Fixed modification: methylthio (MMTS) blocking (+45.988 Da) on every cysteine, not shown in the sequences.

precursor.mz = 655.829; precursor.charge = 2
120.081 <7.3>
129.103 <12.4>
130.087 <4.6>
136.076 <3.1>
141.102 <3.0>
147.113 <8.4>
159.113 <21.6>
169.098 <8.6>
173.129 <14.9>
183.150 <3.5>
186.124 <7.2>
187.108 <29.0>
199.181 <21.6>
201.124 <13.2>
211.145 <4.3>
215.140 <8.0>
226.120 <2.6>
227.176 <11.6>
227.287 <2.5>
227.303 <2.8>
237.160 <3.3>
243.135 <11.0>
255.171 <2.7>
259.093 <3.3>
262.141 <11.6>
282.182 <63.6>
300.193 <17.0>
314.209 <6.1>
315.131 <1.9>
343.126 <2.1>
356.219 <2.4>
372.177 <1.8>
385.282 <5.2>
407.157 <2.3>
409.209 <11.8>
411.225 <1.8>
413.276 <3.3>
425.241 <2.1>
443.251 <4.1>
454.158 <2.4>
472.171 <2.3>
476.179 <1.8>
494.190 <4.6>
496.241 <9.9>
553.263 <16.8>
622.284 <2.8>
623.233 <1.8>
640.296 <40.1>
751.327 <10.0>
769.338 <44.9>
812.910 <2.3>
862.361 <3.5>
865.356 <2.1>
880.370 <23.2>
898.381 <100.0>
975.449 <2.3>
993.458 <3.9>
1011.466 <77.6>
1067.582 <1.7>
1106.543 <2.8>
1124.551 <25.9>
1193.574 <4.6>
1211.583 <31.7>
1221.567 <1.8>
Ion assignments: 147.113: y1, 262.141: y2, 409.209: y3, 496.241: y4, 553.263: y5, 640.296: y6, 769.338: y7, 898.381: y8, 1011.466: y9, 1124.551: y10, 1211.583: y11, 187.108: b2, 300.193: b3, 413.276: b4, 129.103: y1-18, 130.087: y1-17, 622.284: y6-18, 751.327: y7-18, 880.370: y8-18, 993.458: y9-18, 1106.543: y10-18, 1193.574: y11-18, 169.098: b2-18, 282.182: b3-18, 159.113: a2, 385.282: a4, 173.129: internal SL-28, 199.181: internal LL-28, 201.124: internal SL, 215.140: internal LE-28, 227.176: internal LL, 243.135: internal LE, 259.093: internal EE, 314.209: internal SLL, 356.219: internal LLE, 372.177: internal LEE, 407.157: internal GSFD, 443.251: internal SLLE, 120.081: immonium F
Assignment: VSLLEESGSFDK
Estimated confidence: 99%
Alternative assignments: none found
Formula: C57H91N13O22; Calculated monoisotopic mass: 1309.6402 Da; Bonds covered: 11 of 11; Order not shown by the fragments: none

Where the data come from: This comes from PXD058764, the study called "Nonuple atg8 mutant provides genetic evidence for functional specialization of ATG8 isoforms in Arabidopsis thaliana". Derived from Arabidopsis thaliana. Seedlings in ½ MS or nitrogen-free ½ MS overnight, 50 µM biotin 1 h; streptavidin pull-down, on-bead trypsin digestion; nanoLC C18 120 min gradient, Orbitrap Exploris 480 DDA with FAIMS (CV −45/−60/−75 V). Sample details: strain: Col-0; material: seedlings, 7-day-old; extract: streptavidin pull-down of biotinylated proteins, on-bead trypsin digest. Digest: trypsin. Fragmentation: HCD; instrument: Orbitrap Exploris 480.